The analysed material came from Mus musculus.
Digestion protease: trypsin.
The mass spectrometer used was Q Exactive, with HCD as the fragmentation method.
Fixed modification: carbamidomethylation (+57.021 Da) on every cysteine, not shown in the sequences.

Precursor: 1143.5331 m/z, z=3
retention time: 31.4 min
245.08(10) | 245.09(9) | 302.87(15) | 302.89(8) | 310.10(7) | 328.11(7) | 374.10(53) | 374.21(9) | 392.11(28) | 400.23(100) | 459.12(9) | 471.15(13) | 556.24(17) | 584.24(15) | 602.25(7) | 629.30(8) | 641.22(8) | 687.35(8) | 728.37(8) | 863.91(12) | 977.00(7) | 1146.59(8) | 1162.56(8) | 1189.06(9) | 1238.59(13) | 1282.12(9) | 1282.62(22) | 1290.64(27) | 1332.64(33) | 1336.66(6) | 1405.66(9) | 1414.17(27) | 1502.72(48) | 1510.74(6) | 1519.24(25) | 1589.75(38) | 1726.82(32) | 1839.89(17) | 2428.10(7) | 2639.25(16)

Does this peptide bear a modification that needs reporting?
Yes, it is modified: oxidation on M3.

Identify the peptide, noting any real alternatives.
#1 EDM(ox)PLYTSVCYTIIHSPDGSGTFIVNDPQR (high)

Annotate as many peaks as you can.
* 400.23 = y3
* 374.10 = b3-H2O
* 1502.72 = y14
* 1589.75 = y15
* 1332.64 = y24(2+)
* 1726.82 = y16
* 392.11 = b3
* 1414.17 = y25(2+)
* 1290.64 = y12
* 1519.24 = y27(2+)
* 1282.62 = y23(2+) iso1
* 1839.89 = y17
* 584.24 = b5-H2O
* 471.15 = b4-H2O
* 1238.59 = y22(2+)
* 863.91 = y16(2+)
* 245.08 = b2
* 374.21 = int(PLY)
* 1282.12 = y23(2+)
* 1405.66 = y13
* 1189.06 = y21(2+)
* 245.09 = int(M(ox)P)
* 728.37 = y6
* 1146.59 = y10
* 629.30 = y5
* 602.25 = b5
* 977.00 = y18(2+)
* 328.11 = b3-CH4SO

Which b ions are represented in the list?
b2, b3 and b5.

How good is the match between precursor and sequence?
With a calculated m/z of 1143.5306, the error comes to +2.2 ppm.

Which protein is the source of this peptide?
Titin (Ttn, A2ASS6), residues 3661 to 3690.

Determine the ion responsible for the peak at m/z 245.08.
What appears at m/z 245.08 is b2, namely the first 2 residues (ED), charge 1+.